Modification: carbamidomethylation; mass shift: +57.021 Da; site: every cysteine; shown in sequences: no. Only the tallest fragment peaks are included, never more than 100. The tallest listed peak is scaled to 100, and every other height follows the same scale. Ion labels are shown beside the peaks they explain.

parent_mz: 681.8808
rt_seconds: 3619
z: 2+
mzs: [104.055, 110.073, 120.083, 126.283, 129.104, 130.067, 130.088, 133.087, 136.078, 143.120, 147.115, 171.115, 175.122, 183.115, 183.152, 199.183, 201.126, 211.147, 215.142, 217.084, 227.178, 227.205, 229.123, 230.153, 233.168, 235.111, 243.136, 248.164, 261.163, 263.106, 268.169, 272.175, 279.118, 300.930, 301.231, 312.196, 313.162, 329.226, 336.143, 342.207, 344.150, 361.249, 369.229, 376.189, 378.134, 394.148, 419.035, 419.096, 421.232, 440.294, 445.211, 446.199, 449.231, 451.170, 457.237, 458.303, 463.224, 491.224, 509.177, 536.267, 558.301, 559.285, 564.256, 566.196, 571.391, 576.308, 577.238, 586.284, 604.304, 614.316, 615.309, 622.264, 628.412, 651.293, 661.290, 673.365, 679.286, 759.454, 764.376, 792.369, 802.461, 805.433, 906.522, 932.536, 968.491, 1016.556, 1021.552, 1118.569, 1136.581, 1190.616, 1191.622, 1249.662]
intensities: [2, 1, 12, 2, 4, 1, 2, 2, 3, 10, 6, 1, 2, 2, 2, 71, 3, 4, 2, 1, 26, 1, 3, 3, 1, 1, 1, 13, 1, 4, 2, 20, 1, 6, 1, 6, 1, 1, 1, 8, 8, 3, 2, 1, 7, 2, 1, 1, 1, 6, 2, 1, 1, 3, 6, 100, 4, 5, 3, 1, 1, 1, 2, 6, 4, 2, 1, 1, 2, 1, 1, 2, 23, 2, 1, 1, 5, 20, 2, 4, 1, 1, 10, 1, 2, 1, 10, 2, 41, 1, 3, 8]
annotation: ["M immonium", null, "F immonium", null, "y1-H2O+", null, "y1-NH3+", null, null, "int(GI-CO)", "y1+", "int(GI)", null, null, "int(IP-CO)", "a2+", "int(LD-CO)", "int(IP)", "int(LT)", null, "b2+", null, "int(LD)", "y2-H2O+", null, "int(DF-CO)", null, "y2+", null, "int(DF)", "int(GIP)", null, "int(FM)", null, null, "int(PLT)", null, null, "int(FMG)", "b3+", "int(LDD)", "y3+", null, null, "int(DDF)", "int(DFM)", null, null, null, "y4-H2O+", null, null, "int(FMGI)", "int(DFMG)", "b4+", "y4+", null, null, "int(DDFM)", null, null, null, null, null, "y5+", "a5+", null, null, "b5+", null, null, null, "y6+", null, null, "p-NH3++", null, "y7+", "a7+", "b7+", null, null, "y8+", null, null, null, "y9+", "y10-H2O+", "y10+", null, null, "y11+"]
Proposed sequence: ILDDFMGIPLTK
Assignment confidence: 0.99
PTMs: none | Elemental formula: C63H103N13O18S | Monoisotopic mass: 1361.7265 Da | Explained intensity: 81% | Bond coverage: 11 of 11 | Residues whose order the peaks leave open: none

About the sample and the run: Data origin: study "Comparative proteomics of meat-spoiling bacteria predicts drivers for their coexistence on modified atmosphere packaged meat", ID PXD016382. Sample conditions: material: bacterial cells; medium: meat simulation medium; time: exponential growth phase. Proteolytic enzyme: trypsin. Spectra were recorded on Q Exactive HF-X using HCD fragmentation.